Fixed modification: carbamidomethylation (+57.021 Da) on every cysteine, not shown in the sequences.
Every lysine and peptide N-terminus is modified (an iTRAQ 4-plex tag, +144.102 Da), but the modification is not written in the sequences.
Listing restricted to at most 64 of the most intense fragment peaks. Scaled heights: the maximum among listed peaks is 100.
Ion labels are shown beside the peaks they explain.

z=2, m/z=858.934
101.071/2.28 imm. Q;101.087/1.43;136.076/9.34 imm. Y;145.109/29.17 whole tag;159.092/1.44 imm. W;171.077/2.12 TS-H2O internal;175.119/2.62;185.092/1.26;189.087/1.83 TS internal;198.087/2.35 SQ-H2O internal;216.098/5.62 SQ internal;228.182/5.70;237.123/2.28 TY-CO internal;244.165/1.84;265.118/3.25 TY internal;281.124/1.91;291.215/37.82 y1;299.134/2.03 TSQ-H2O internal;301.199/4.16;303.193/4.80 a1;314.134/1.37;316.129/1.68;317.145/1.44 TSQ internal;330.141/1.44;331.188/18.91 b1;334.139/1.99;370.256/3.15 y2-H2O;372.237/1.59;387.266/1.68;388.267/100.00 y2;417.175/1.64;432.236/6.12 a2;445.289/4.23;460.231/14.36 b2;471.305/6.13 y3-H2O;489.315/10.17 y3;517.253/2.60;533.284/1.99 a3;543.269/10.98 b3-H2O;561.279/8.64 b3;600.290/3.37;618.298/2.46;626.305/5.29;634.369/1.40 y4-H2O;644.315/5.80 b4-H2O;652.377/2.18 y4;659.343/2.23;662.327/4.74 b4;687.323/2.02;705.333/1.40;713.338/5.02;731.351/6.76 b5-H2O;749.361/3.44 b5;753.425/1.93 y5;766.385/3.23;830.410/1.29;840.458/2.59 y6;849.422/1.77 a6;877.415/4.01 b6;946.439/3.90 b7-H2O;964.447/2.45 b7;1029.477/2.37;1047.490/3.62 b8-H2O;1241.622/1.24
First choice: WETTSQSTYTPK
Match confidence: very strong, 99%
Elemental formula: C71[13C]6H117N17[15N]2O25
Matched intensity: 83%
From protein: Luteinizing hormone beta (Lhb, A0A571BEL8)
Protein's organism: Mus musculus
Observed mass: 1715.853 Da
Residues whose order the peaks leave open: none

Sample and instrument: Biological source: Mus musculus. Sample details: material: sperm; itraq mix: Cmtm4 knockout and wild type. Protein digestion was performed with trypsin. Instrument: Q Exactive.